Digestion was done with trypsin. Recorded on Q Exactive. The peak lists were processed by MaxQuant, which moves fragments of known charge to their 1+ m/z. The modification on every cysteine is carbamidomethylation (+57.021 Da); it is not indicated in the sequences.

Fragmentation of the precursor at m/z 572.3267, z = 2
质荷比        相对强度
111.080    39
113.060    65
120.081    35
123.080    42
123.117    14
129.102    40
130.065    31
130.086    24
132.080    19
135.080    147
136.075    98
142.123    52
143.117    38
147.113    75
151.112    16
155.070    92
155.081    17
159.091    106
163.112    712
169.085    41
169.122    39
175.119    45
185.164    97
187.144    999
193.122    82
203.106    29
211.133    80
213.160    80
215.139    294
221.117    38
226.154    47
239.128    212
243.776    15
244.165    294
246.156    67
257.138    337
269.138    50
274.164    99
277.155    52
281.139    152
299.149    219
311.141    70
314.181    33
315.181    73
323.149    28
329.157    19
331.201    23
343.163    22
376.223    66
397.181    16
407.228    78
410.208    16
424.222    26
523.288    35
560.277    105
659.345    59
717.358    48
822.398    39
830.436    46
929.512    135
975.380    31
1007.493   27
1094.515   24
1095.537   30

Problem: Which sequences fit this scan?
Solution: TIVLYFYPK
Posterior probability: 99%

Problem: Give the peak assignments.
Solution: 120.08 [immonium F]; 129.10 [y1-H2O]; 130.09 [y1-NH3]; 136.08 [immonium Y]; 147.11 [y1]; 187.14 [a2]; 215.14 [b2]; 226.15 [y2-H2O]; 244.17 [y2]; 269.14 [y4-NH3(2+)]; 376.22 [VLY internal]; 407.23 [y3]; 424.22 [LYF internal]; 523.29 [VLYF internal]; 717.36 [y5]; 830.44 [y6]; 929.51 [y7]

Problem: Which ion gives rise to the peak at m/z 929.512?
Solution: At m/z 929.512 the ion is y7, which denotes the last 7 residues (VLYFYPK), charge 1+.

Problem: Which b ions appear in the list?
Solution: b2.

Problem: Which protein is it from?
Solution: thioredoxin-dependent peroxiredoxin (Synpcc7942_2180, Q31L59), residues 31 to 39.